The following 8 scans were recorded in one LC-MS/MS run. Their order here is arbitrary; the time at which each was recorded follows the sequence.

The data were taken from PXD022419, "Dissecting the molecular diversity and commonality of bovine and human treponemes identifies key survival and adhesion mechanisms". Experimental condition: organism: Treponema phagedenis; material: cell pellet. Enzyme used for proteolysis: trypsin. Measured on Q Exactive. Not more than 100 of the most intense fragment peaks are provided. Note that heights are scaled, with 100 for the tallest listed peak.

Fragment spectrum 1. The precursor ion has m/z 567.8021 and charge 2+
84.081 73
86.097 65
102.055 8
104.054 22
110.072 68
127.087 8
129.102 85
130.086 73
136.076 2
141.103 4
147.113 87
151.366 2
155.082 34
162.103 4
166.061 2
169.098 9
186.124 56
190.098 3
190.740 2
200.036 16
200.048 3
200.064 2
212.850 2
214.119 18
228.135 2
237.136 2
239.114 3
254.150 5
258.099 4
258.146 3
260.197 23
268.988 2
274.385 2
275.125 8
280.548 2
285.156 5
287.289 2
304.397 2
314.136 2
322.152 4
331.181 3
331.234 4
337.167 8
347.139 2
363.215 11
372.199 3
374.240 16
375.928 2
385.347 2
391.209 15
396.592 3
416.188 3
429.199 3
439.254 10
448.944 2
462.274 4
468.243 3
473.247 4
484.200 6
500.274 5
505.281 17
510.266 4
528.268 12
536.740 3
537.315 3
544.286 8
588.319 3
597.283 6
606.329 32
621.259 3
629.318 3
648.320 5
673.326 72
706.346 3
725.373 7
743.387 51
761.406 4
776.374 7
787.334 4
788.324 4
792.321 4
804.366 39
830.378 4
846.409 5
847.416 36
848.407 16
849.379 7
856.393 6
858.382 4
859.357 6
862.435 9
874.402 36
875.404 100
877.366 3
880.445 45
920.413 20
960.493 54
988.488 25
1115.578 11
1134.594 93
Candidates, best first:
1. RTSQAEMALK (prob. 0.99)
Peak annotations: imm. K-NH3 84.081, imm. L/I 86.097, imm. E 102.055, imm. M 104.054, y1-H2O 129.102, y1-NH3 130.086, y1 147.113, y2 260.197, y3 331.234, b6++ 337.167, b8-H2O++ 429.199, y4 462.274, b4 473.247, b5 544.286, b6 673.326, a7 776.374, b7-NH3 787.334, b7 804.366, b8-NH3 858.382, b8 875.404, a9 960.493, b9 988.488, prec 1134.594
Elution time: 20.6 minutes

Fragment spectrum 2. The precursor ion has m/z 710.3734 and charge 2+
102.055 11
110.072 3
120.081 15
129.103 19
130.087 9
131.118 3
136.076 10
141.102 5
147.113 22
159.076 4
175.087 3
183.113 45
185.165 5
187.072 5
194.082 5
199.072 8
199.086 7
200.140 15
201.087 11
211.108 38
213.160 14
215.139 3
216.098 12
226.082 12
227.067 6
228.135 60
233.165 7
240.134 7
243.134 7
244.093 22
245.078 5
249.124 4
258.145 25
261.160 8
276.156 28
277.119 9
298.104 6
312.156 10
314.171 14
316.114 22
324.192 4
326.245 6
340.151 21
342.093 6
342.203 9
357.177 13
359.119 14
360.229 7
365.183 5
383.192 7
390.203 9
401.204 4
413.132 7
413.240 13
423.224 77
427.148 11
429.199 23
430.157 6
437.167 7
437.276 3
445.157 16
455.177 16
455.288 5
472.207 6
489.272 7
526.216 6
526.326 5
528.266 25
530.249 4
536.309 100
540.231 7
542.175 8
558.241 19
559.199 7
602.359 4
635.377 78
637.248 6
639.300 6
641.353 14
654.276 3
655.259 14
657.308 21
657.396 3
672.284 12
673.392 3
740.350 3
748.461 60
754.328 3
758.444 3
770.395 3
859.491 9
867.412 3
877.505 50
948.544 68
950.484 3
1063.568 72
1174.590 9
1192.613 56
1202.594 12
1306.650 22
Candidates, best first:
1. LNEDAEIVLFEK (prob. 0.99)
Peak annotations: imm. E 102.055, imm. F 120.081, y1-H2O 129.103, y1-NH3 130.087, y1 147.113, internal DA-CO 159.076, internal IV-CO 185.165, internal DA 187.072, a2 200.140, internal AE 201.087, b2-NH3 211.108, internal IV 213.160, internal EI-CO 215.139, internal NE-CO 216.098, internal NE-H2O 226.082, internal ED-H2O 227.067, b2 228.135, internal LF-CO 233.165, internal EI 243.134, internal NE 244.093, internal ED 245.078, internal FE-CO 249.124, y2-H2O 258.145, internal LF 261.160, y2 276.156, internal FE 277.119, internal EDA-H2O 298.104, internal AEI 314.171, internal EDA 316.114, internal EIV-H2O 324.192, internal IVL 326.245, b3-NH3 340.151, internal EIV 342.203, b3 357.177, internal NED 359.119, internal VLF 360.229, internal LFE 390.203, internal AEIV 413.240, y3 423.224, internal DAEI 429.199, internal NEDA 430.157, internal EDAE 445.157, b4-NH3 455.177, internal EIVL 455.288, b4 472.207, internal VLFE 489.272, b5-NH3 526.216, y4 536.309, y5 635.377, b6-H2O 654.276, b6-NH3 655.259, b6 672.284, y6 748.461, y7-H2O 859.491, b8-NH3 867.412, y7 877.505, y8 948.544, y9 1063.568, y10-H2O 1174.590, y10 1192.613, y11 1306.650
Elution time: 58.5 minutes

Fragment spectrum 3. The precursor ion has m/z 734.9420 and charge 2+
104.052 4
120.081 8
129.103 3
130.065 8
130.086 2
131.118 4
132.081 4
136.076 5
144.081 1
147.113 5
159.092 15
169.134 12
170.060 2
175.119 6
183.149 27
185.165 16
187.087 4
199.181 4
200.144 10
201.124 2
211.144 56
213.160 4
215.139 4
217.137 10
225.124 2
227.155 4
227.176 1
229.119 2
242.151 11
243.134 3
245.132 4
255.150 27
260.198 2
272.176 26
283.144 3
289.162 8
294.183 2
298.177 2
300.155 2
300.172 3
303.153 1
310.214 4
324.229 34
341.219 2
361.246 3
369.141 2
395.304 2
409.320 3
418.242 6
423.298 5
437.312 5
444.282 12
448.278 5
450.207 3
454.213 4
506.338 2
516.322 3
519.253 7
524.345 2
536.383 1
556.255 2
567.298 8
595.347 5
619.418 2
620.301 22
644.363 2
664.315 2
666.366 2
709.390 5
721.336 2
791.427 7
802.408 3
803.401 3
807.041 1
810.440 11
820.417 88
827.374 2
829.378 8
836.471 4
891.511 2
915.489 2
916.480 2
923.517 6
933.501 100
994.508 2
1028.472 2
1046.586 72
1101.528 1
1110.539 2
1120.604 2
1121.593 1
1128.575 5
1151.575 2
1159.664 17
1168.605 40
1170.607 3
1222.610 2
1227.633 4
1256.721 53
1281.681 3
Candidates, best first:
1. VIPLIISLTTENR (prob. 0.99)
Peak annotations: y1 175.119, internal IP-CO 183.149, a2 185.165, internal LI-CO 199.181, internal IS 201.124, internal IP 211.144, b2 213.160, internal LT 215.139, internal LI 227.176, y2 289.162, b3 310.214, internal IPL 324.229, a4 395.304, b4 423.298, internal IPLI 437.312, y4 519.253, internal PLIIS 524.345, b5 536.383, y5 620.301, y7-H2O 802.408, y7 820.417, y8-H2O 915.489, y8-NH3 916.480, y8 933.501, y9 1046.586, y10 1159.664, y11 1256.721
Apparently also in the isolation window: WLGGMLTNFSTIK/2 at m/z 734.39, with y1 147.113, y2 260.198, b2 300.172, y3 361.246, y4 448.278, y5 595.347, y6 709.390, y7 810.440, y8 923.517, y11 1168.605, y12 1281.681
Elution time: 69.4 minutes

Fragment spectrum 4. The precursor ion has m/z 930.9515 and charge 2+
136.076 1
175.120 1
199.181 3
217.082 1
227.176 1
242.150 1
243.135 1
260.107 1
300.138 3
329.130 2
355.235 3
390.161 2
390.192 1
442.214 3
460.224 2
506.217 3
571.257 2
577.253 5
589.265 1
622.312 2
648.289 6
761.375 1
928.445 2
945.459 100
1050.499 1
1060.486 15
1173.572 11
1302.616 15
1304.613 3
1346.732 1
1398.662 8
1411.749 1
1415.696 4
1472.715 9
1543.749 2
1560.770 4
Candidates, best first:
1. VSMAGLELDPSLAAGNC[Carbamidomethyl]R (prob. 0.99)
Peak annotations: y1 175.120, internal AGL 242.150, internal LE 243.135, internal MAG 260.107, b3-H2O 300.138, y4 506.217, y5 577.253, y6 648.289, y7 761.375, y9 945.459, y10 1060.486, y11 1173.572, y12 1302.616, y13-NH3 1398.662, y13 1415.696, y14 1472.715, y15 1543.749
Elution time: 60.3 minutes

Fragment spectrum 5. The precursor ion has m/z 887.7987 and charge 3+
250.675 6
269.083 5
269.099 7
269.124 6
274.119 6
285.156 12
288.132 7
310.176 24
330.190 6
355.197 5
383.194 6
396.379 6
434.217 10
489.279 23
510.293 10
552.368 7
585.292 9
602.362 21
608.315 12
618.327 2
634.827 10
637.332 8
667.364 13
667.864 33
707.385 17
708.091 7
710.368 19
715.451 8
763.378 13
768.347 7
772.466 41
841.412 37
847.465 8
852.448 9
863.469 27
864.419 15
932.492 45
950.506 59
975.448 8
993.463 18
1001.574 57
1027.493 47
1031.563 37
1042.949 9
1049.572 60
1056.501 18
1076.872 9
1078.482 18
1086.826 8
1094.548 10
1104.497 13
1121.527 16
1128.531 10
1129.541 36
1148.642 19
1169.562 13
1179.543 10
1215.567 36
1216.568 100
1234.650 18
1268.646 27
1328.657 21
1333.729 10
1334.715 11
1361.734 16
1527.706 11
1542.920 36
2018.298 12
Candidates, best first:
1. VSGGLHGVGVSVVNALSTWMEATVYK (prob. 0.99)
Peak annotations: internal VNA 285.156, y2 310.176, y4 510.293, b7 608.315, b15++ 667.364, b8 707.385, y6 710.368, y7 841.412, b10 863.469, b11-H2O 932.492, b11 950.506, y8 1027.493, b12-H2O 1031.563, b12 1049.572, y9 1128.531, b13 1148.642, y10 1215.567, y11 1328.657, b15 1333.729
Elution time: 93.6 minutes

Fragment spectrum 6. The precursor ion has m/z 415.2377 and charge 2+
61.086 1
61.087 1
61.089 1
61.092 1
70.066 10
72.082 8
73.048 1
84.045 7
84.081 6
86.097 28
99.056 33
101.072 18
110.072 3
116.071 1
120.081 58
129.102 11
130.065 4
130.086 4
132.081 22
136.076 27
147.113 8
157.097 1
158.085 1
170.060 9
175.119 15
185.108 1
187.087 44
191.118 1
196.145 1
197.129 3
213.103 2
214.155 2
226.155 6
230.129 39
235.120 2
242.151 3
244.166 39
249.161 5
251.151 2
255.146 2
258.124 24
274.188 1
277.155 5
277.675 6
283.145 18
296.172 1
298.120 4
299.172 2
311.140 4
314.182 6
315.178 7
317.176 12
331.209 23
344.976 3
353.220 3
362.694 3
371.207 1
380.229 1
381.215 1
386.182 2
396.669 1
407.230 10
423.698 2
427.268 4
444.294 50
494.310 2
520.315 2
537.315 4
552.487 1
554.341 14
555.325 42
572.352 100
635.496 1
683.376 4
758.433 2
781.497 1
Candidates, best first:
1. AWQLGVR (prob. 0.99)
Peak annotations: imm. V 72.082, imm. Q-NH3 84.045, imm. L/I 86.097, imm. Q 101.072, internal GV-CO 129.102, internal GV 157.097, y1 175.119, internal QL-CO 214.155, a2 230.129, internal QL 242.151, b2 258.124, y2 274.188, internal QLG 299.172, y3-NH3 314.182, y3 331.209, y6-NH3++ 371.207, b3 386.182, y4-NH3 427.268, y4 444.294, y5-NH3 555.325, y5 572.352, y6 758.433
Elution time: 42.0 minutes

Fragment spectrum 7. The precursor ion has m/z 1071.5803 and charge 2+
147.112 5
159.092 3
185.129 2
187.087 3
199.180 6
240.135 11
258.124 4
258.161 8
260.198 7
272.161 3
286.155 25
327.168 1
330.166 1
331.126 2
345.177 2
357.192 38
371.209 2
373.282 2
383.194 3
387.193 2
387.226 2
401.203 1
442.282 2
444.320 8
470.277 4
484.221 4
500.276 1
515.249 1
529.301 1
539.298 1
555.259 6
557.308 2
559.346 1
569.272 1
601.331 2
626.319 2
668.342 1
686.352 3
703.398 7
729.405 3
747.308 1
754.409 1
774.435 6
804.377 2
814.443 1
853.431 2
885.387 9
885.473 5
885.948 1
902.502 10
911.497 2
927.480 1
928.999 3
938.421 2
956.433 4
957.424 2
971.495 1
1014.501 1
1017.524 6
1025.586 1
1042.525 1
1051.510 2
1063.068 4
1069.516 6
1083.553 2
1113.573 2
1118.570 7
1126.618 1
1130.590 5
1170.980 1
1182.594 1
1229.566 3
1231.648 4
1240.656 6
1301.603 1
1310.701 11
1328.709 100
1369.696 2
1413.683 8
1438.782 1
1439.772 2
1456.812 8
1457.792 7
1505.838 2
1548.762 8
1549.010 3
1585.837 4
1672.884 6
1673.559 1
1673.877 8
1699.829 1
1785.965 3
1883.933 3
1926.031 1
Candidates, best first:
1. VWALSEKPLTDQAGSDALIK (prob. 0.99)
Peak annotations: y1 147.112, imm. W 159.092, internal AL 185.129, internal WA 258.124, a2 258.161, y2 260.198, internal ALS 272.161, b2 286.155, internal SEK-H2O 327.168, internal LSE 330.166, internal AGSD 331.126, internal SEK 345.177, b3 357.192, internal WAL 371.209, y3 373.282, internal ALSE 401.203, a4 442.282, y4 444.320, b4 470.277, b5-H2O 539.298, b5 557.308, y5 559.346, internal PLTDQA 626.319, b6-H2O 668.342, b6 686.352, y7 703.398, y8 774.435, b7 814.443, y9-NH3 885.473, y9 902.502, b8 911.497, y18++ 928.999, y10 1017.524, prec-NH3++ 1063.068, y11 1118.570, y12 1231.648, b11 1240.656, y13-H2O 1310.701, y13 1328.709, y14-H2O 1438.782, b13 1439.772, y14 1456.812, y15 1585.837, y16 1672.884, y16 M+1 1673.877, y17 1785.965
Elution time: 55.0 minutes

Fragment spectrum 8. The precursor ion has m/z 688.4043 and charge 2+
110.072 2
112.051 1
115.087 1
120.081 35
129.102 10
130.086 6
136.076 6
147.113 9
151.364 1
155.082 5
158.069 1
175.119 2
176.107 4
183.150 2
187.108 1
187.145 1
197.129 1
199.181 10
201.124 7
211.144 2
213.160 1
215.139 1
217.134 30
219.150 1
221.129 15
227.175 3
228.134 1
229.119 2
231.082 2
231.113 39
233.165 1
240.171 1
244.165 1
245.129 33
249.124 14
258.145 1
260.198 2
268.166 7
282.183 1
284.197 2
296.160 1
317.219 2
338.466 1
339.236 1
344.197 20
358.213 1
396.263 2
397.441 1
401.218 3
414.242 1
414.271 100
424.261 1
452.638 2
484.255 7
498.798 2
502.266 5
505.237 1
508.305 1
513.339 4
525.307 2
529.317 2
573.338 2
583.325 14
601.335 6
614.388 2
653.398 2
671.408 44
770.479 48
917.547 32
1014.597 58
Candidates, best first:
1. FTLPFVGTVPGIK (prob. 0.99)
Peak annotations: imm. F 120.081, y1-H2O 129.102, y1-NH3 130.086, y1 147.113, internal PG 155.082, internal LP-CO 183.150, internal TL-CO 187.145, internal VP 197.129, internal TV 201.124, internal LP 211.144, internal TL 215.139, internal PF-CO 217.134, a2 221.129, b2-H2O 231.113, internal PF 245.129, b2 249.124, internal VGT 258.145, y2 260.198, internal PGI 268.166, y3 317.219, b3-H2O 344.197, internal LPF 358.213, y4-H2O 396.263, internal PFVG 401.218, y4 414.271, y10-H2O++ 498.798, internal PFVGT 502.266, y5 513.339, internal PFVGTV 601.335, y6 614.388, y7-H2O 653.398, y7 671.408, y8 770.479, y9 917.547, y10 1014.597
Elution time: 74.7 minutes